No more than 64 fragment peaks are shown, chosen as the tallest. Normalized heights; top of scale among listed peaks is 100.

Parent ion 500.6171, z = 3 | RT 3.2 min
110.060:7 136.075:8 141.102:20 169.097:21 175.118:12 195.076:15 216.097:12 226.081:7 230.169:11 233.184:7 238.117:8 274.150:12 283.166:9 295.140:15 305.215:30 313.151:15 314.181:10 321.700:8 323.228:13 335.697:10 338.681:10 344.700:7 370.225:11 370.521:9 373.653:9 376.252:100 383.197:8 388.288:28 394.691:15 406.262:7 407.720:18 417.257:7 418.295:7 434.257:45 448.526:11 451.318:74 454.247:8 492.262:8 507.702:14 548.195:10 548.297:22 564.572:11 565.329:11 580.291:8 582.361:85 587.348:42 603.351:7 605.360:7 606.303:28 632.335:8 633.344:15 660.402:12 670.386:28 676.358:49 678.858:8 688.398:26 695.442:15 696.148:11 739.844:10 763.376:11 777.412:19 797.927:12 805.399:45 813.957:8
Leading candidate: [TMTpro]-ENQELMK[TMTpro]
Estimated confidence: 99%
Chemical formula: C52[13C]14H112N12[15N]4O20S | Theoretical neutral mass: 1498.8311 Da | Matched intensity: 34% | Source protein: Nestin (NES, P48681) | Location: 631-637 | Neutral mass: 1498.829 Da | Order taken from the database: none
Marked peaks: y2-NH3++ (283.166); intact tag (305.215); a1 (406.262); b1 (434.257); y1 (451.318); b2 (548.297); y2-NH3 (565.329); y2 (582.361); b3 (676.358); y3 (695.442); b4 (805.399)

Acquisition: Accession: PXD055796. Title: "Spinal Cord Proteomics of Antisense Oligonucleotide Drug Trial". The sample is from Homo sapiens. Recorded for this sample: run type: fraction series; material: spinal cord tissue; extract: high-pH reversed-phase peptide fraction; fraction: 62. The peptides result from digestion with trypsin. Acquisition details: instrument Orbitrap Astral, fragmentation HCD.